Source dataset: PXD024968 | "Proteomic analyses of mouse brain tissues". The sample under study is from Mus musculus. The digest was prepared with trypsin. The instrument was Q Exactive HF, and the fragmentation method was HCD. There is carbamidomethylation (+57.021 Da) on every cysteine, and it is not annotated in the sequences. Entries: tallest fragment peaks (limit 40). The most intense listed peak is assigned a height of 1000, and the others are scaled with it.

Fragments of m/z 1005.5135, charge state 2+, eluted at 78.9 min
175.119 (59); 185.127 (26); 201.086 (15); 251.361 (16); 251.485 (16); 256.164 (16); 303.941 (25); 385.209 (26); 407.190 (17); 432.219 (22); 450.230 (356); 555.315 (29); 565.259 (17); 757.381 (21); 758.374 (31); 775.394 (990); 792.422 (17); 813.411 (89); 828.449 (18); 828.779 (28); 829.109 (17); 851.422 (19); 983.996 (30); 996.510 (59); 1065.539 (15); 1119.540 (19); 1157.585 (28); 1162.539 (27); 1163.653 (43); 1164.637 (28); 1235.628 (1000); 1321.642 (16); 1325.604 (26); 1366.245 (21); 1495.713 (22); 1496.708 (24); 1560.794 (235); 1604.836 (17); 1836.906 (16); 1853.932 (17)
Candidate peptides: none found